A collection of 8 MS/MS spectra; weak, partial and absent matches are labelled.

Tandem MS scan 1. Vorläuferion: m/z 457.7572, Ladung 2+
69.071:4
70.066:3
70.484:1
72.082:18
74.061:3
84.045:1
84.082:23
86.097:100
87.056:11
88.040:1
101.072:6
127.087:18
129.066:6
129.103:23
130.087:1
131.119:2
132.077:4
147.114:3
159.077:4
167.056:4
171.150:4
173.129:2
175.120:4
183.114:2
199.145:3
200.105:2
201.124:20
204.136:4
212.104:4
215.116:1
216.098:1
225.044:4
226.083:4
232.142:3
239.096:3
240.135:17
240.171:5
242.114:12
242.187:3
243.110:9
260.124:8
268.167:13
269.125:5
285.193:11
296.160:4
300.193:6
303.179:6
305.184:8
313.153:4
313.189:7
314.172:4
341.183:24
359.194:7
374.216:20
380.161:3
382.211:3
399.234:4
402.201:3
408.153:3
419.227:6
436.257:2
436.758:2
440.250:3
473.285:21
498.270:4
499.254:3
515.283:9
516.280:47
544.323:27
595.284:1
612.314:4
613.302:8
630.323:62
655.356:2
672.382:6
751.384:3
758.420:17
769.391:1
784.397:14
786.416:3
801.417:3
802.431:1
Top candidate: IK(+43.01)NPNTGK 85%
Cleavages seen: 6 of 7
Fragment annotation: [(147.114, "y1"), (204.136, "y2"), (305.184, "y3"), (419.227, "y4"), (516.280, "y5"), (630.323, "y6"), (285.193, "b2"), (399.234, "b3"), (129.103, "y1-H2O"), (130.087, "y1-NH3"), (402.201, "y4-NH3"), (498.270, "y5-H2O"), (499.254, "y5-NH3"), (612.314, "y6-H2O"), (613.302, "y6-NH3"), (784.397, "y7-NH3"), (268.167, "b2-NH3"), (382.211, "b3-NH3"), (240.135, "b4-NH3++"), (751.384, "b7-NH3"), (159.077, "internal TG"), (212.104, "internal NP"), (216.098, "internal NT"), (313.153, "internal PNT"), (70.066, "P immonium"), (74.061, "T immonium"), (84.082, "K-NH3 immonium"), (86.097, "L/I immonium"), (87.056, "N immonium")]

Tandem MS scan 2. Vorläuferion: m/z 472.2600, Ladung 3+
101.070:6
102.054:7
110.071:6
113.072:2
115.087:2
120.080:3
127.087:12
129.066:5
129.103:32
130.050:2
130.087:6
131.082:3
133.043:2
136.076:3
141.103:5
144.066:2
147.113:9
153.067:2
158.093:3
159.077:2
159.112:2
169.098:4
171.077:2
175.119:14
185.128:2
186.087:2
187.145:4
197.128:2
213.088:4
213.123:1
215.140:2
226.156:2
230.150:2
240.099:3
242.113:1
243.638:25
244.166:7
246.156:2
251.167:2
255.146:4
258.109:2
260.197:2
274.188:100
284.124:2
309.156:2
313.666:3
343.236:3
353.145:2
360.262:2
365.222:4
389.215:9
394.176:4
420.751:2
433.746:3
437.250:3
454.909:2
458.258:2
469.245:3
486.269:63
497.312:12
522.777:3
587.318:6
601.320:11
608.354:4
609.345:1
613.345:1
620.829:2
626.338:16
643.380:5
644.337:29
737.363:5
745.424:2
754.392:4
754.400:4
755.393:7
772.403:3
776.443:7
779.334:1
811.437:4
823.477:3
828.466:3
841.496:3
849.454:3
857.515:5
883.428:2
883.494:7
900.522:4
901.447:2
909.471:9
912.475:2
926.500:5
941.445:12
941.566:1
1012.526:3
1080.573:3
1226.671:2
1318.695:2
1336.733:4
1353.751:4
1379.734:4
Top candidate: KTLK(+43.01)EQGTPDVR 90%
Cleavages seen: 10 of 11
Fragment annotation: [(175.119, "y1"), (274.188, "y2"), (389.215, "y3"), (486.269, "y4"), (243.638, "y4++"), (587.318, "y5"), (644.337, "y6"), (772.403, "y7"), (901.447, "y8"), (230.150, "b2"), (343.236, "b3"), (643.380, "b5"), (828.466, "b7"), (620.829, "b11++"), (158.093, "y1-NH3"), (469.245, "y4-NH3"), (313.666, "y6-H2O++"), (754.392, "y7-H2O"), (883.428, "y8-H2O"), (213.123, "b2-NH3"), (497.312, "b4-NH3"), (811.437, "b7-NH3"), (912.475, "b8-NH3"), (131.082, "internal GT-CO"), (159.077, "internal GT"), (186.087, "internal QG"), (187.145, "internal TL-CO"), (197.128, "internal TL-H2O"), (213.088, "internal PD"), (215.140, "internal TL"), (240.099, "internal EQ-H2O"), (258.109, "internal EQ"), (101.070, "Q immonium"), (102.054, "E immonium")]

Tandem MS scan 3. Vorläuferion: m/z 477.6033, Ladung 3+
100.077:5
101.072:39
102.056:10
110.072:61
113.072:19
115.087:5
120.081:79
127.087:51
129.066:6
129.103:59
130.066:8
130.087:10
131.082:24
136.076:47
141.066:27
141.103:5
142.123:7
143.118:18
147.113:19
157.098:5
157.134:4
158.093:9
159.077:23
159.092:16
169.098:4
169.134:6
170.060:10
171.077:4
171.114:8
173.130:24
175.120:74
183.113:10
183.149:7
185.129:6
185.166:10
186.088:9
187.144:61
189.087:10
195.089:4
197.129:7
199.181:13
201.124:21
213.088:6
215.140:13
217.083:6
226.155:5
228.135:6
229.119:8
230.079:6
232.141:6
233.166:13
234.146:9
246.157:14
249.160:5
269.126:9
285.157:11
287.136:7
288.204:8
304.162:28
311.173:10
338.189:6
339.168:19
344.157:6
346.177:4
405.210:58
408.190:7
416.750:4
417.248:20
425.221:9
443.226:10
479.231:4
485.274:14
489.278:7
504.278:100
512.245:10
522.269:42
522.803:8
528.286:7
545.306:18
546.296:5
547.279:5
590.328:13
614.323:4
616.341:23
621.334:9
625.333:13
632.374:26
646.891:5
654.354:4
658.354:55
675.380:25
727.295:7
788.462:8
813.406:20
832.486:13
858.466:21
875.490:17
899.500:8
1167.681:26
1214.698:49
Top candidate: GTQGVISIK(+43.01)VTER 90%
Cleavages seen: 11 of 12 | From protein: DNA gyrase subunit A (gyrA, A0A7H8UF28) | Residues: 767-779 | Taxon: Enterobacter cloacae
Fragment annotation: [(175.120, "y1"), (304.162, "y2"), (405.210, "y3"), (504.278, "y4"), (675.380, "y5"), (338.189, "y5++"), (788.462, "y6"), (875.490, "y7"), (159.077, "b2"), (287.136, "b3"), (344.157, "b4"), (443.226, "b5"), (158.093, "y1-NH3"), (658.354, "y5-NH3"), (858.466, "y7-NH3"), (141.066, "b2-H2O"), (269.126, "b3-H2O"), (625.333, "b7-H2O"), (131.082, "a2"), (285.157, "internal QGV"), (101.072, "Q immonium"), (102.056, "E immonium")]

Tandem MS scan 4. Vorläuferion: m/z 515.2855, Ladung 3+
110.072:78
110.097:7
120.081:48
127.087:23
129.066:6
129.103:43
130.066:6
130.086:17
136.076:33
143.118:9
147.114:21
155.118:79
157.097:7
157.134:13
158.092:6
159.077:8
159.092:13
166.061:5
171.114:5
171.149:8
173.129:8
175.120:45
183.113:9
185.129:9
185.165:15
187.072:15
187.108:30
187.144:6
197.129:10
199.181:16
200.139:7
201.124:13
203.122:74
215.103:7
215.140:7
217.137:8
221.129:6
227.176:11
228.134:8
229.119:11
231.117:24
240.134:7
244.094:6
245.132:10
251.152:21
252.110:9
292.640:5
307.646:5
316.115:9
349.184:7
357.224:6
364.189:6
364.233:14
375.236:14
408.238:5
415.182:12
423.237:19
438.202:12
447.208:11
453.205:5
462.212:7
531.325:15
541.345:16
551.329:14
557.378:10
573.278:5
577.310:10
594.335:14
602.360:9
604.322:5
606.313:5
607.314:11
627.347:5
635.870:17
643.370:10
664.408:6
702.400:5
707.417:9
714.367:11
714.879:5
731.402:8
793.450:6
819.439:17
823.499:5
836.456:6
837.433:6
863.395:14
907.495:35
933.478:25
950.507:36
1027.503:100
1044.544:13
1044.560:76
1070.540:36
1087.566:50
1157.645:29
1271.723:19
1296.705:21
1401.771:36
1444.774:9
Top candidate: VMLLHNEIK(+43.01)TFR 90%
Cleavages seen: 9 of 11 | From protein: Glycosyltransferase family 4 protein (HWQ14_12980, A0A7H8UF14) | Residues: 3-14 | Taxon: Enterobacter cloacae
Fragment annotation: [(175.120, "y1"), (423.237, "y3"), (707.417, "y5"), (836.456, "y6"), (1087.566, "y8"), (1444.774, "y11"), (231.117, "b2"), (594.335, "b5"), (837.433, "b7"), (950.507, "b8"), (158.092, "y1-NH3"), (577.310, "y4-NH3"), (819.439, "y6-NH3"), (1070.540, "y8-NH3"), (1296.705, "y10-NH3"), (714.367, "y11-NH3++"), (933.478, "b8-NH3"), (203.122, "a2"), (364.233, "internal LLH"), (110.072, "H immonium"), (120.081, "F immonium")]

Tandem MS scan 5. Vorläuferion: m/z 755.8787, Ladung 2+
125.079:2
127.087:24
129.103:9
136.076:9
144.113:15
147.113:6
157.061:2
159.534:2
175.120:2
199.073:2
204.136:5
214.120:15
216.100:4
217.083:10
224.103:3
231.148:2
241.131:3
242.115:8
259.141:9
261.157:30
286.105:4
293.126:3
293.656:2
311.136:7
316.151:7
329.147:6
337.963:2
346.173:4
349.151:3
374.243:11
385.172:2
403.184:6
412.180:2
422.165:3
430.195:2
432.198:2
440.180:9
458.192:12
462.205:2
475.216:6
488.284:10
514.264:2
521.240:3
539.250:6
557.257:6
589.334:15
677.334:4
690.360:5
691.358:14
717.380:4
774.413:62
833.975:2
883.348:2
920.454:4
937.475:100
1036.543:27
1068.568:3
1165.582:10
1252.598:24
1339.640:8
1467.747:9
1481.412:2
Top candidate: K(+43.01)SSEVYGQTNIGGK 80%; alternatively (+43.01)-KSSEVYGQTNIGGK 10%
These differ only in where the modification sits.
From protein: Glycerol kinase (glpK, A0ABD0BJI0) | Residues: 220-233 | Taxon: Enterobacter cloacae
Fragment annotation (first sequence): [(147.113, "y1"), (204.136, "y2"), (261.157, "y3"), (374.243, "y4"), (488.284, "y5"), (589.334, "y6"), (717.380, "y7"), (774.413, "y8"), (937.475, "y9"), (1036.543, "y10"), (1165.582, "y11"), (1339.640, "y13"), (259.141, "b2"), (346.173, "b3"), (475.216, "b4"), (129.103, "y1-H2O"), (920.454, "y9-NH3"), (241.131, "b2-H2O"), (242.115, "b2-NH3"), (329.147, "b3-NH3"), (458.192, "b4-NH3"), (557.257, "b5-NH3"), (144.113, "a1"), (231.148, "a2"), (199.073, "internal SE-H2O"), (216.100, "internal TN"), (217.083, "internal SE"), (316.151, "internal SEV"), (349.151, "internal YGQ"), (403.184, "internal SSEV"), (136.076, "Y immonium")]

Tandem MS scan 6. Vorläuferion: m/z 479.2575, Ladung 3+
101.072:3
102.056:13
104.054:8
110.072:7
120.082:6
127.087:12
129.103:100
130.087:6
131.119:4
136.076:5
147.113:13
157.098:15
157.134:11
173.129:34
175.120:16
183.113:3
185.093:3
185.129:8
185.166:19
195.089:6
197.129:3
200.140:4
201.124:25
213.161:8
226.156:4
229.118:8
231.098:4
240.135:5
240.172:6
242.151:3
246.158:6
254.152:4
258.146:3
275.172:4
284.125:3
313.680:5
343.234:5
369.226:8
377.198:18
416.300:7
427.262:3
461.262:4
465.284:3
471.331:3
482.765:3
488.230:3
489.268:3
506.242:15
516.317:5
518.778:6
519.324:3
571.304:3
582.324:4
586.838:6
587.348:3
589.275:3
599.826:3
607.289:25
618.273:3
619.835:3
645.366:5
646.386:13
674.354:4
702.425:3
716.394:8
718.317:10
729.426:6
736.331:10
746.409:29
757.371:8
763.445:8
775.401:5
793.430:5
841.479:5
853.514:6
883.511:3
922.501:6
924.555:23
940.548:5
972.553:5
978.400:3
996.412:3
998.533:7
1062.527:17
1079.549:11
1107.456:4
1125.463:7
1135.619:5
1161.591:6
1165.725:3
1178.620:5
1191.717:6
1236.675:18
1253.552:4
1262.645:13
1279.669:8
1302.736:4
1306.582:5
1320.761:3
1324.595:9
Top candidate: GVTVDK(+43.01)M(+15.99)TELRK 80%
Fragment annotation: [(147.113, "y1"), (416.300, "y3"), (646.386, "y5"), (793.430, "y6"), (482.765, "y7++"), (1079.549, "y8"), (1178.620, "y9"), (1279.669, "y10"), (157.098, "b2"), (258.146, "b3"), (130.087, "y1-NH3"), (200.140, "y3-NH3++"), (729.426, "y6-CH4SO"), (1062.527, "y8-NH3"), (1161.591, "y9-NH3"), (1262.645, "y10-NH3"), (240.135, "b3-H2O"), (129.103, "a2"), (102.056, "E immonium"), (104.054, "M immonium")]

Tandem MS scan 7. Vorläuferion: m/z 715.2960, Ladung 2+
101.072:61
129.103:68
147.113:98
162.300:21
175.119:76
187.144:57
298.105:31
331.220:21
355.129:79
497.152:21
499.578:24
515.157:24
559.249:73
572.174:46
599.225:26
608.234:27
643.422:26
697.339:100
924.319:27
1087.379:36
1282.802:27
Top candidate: LTQYSHGAGC(+57.02)GC(+47.98)K 90%
Cleavages seen: 8 of 12
Fragment annotation: [(147.113, "y1"), (298.105, "y2"), (355.129, "y3"), (515.157, "y4"), (572.174, "y5"), (924.319, "y9"), (1087.379, "y10"), (608.234, "y11++"), (129.103, "y1-H2O"), (599.225, "y11-H2O++"), (187.144, "a2"), (101.072, "Q immonium")]

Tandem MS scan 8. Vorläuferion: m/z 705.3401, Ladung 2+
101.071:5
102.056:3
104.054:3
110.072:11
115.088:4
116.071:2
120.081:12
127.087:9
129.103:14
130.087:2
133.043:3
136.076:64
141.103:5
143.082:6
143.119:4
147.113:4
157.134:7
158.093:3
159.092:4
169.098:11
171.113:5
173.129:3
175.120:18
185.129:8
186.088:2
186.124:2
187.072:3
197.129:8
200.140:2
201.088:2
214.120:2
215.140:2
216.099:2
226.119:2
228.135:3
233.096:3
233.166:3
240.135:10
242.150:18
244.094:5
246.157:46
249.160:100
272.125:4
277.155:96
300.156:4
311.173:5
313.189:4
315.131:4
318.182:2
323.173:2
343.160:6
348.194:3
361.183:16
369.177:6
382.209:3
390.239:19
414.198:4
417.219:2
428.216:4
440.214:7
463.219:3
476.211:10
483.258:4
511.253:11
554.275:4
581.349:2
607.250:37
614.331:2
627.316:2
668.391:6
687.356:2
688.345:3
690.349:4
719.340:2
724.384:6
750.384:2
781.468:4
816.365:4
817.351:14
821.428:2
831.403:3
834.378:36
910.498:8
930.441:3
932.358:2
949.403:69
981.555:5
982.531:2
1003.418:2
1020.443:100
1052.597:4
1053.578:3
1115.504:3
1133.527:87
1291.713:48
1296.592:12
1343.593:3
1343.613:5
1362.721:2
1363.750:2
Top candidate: IYLADQVMDDAR 99%
Cleavages seen: 10 of 11 | From protein: DEAD/DEAH box helicase family protein (HWQ14_10605, A0A7H8UE78) | Residues: 92-103 | Taxon: Enterobacter cloacae
Fragment annotation: [(175.120, "y1"), (246.157, "y2"), (361.183, "y3"), (476.211, "y4"), (607.250, "y5"), (834.378, "y7"), (949.403, "y8"), (1020.443, "y9"), (1133.527, "y10"), (1296.592, "y11"), (277.155, "b2"), (390.239, "b3"), (158.093, "y1-NH3"), (816.365, "y7-H2O"), (817.351, "y7-NH3"), (1003.418, "y9-NH3"), (249.160, "a2"), (157.134, "internal LA-CO"), (185.129, "internal LA"), (187.072, "internal AD"), (200.140, "internal QV-CO"), (216.099, "internal DQ-CO"), (228.135, "internal QV"), (244.094, "internal DQ"), (300.156, "internal LAD"), (315.131, "internal ADQ"), (343.160, "internal DQV"), (348.194, "internal YLA"), (414.198, "internal ADQV"), (428.216, "internal LADQ"), (463.219, "internal YLAD"), (101.071, "Q immonium"), (104.054, "M immonium"), (136.076, "Y immonium")]

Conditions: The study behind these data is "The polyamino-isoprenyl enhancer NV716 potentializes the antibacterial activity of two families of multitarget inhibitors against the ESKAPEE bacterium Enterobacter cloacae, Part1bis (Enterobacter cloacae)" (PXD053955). The sample under study is from Enterobacter cloacae. The digesting enzyme was trypsin. Instrument of acquisition: Q Exactive Plus. Where isotope peaks gave a fragment's charge, it was converted to its singly charged m/z.